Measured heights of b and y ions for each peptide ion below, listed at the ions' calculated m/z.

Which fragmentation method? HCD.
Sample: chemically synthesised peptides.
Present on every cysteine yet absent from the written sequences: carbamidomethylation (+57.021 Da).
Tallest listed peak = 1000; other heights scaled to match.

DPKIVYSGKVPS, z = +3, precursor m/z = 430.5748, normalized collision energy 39
106.050=88 [y(1)]
203.103=1000 [y(2)]
213.087=149 [b(2)]
287.663=15 [y(6)^2]
302.171=150 [y(3)]
341.182=574 [b(3)]
454.266=698 [b(4)]
487.287=94 [y(5)]
553.334=404 [b(5)]
574.320=69 [y(6)]
716.398=35 [b(6)]
860.451=7 [b(8)]

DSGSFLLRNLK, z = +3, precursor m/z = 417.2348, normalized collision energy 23
147.113=59 [y(1)]
203.066=124 [b(2)]
260.197=6 [y(2)]
322.216=17 [y(5)^2]
378.758=94 [y(6)^2]
452.292=135 [y(7)^2]
495.808=191 [y(8)^2]
524.319=1000 [y(9)^2]
530.341=6 [y(4)]
552.296=7 [b(10)^2]
567.835=198 [y(10)^2]
643.425=10 [y(5)]
756.509=18 [y(6)]

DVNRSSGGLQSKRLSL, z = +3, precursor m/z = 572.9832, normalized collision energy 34
132.102=78 [y(1)]
215.103=60 [b(2)]
219.134=83 [y(2)]
308.711=15 [y(5)^2]
329.146=11 [b(3)]
352.227=118 [y(6)^2]
358.670=22 [b(7)^2]
387.180=77 [b(8)^2]
416.256=96 [y(7)^2]
443.723=41 [b(9)^2]
472.798=47 [y(8)^2]
485.247=63 [b(4)]
488.319=137 [y(4)]
501.309=32 [y(9)^2]
529.819=30 [y(10)^2]
572.279=32 [b(5)]
616.414=192 [y(5)]
616.852=58 [y(12)^2]
659.311=56 [b(6)]
693.366=78 [b(13)^2]
703.446=822 [y(6)]
716.332=84 [b(7)]
749.908=25 [b(14)^2]
751.924=212 [y(14)^2]
773.354=1000 [b(8)]
793.424=36 [b(15)^2]
831.505=442 [y(7)]
886.438=415 [b(9)]
1014.496=53 [b(10)]